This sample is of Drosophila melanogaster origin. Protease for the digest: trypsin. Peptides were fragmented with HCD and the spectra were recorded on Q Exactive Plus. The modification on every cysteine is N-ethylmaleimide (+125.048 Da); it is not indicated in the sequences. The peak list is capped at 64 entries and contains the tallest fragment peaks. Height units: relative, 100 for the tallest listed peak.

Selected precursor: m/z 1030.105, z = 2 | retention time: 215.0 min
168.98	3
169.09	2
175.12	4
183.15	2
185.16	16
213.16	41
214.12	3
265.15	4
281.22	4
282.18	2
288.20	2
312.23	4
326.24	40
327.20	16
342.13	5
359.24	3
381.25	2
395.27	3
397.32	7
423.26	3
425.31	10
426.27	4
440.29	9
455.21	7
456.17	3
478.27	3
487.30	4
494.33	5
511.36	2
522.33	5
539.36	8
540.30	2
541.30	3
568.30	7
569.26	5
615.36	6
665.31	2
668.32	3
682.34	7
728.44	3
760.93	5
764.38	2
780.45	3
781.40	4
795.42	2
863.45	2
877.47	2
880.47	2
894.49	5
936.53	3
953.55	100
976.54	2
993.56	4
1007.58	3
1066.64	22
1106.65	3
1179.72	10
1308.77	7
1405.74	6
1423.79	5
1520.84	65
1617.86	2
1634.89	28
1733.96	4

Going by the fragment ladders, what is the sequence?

The precursor ion (m/z 1030.105, charge 2+) has a neutral mass of 2058.195 Da.

y series, read from the C-terminus, beginning at water plus a proton (19.018):
y1 175.12: +156.10 = R
y2 288.20: +113.08 = L/I
y3 359.24: +71.04 = A
y4 487.30: +128.06 = Q
y5 615.36: +128.06 = Q
y6 728.44: +113.08 = L/I
y8 953.55: +225.11 = a gap that may be P + Q (this step gives no order)
y9 1066.64: +113.09 = L/I
y10 1179.72: +113.08 = L/I
y11 1308.77: +129.05 = E
y12 1423.79: +115.02 = D
y13 1520.84: +97.05 = P
y14 1634.89: +114.05 = N
y15 1733.96: +99.07 = V
Beyond the last y ion, up to the whole peptide (MH+): 325.24 = a gap that this step does not resolve

From a start of one proton (1.007), the b ions read from the N-terminal end:
b2 213.16: +212.15 = a gap that may be L/I + V (this step gives no order)
b3 326.24: +113.08 = L/I
b4 425.31: +99.07 = V
b5 539.36: +114.05 = N
b ion 880.47: +341.11 = a gap that this step does not resolve
b ion 993.56: +113.09 = L/I
b ion 1106.65: +113.09 = L/I

Together the steps give {212.15}LVNPDELL{225.11}LQQALR, with each open stretch written as its mass. Read L as L or I.

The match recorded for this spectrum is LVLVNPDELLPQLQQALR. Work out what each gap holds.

212.15 = LV (calculated 212.152)
225.11 = PQ (calculated 225.111)
Calculated mass 2058.184 Da; observed 2058.195 Da.

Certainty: fairly confident
Assigned peaks: y1 (175.12), a2 (185.16), b2 (213.16), internal-VN (214.12), y2 (288.20), internal-VLV (312.23), b3 (326.24), internal-LVN (327.20), internal-PDE (342.13), y3 (359.24), a4 (397.32), b4 (425.31), internal-VLVN (426.27), internal-PDEL (455.21), internal-NPDE (456.17), y4 (487.30), a5 (511.36), b5-17 (522.33), b5 (539.36), internal-PDELL (568.30), y5 (615.36), y6 (728.44), y13^2 (760.93), b8-17 (863.45), b8 (880.47), y8-17 (936.53), y8 (953.55), b9-17 (976.54), b9 (993.56), y9 (1066.64), b10 (1106.65), y10 (1179.72), y11 (1308.77), y12 (1423.79), y13 (1520.84), y14-17 (1617.86), y14 (1634.89), y15 (1733.96)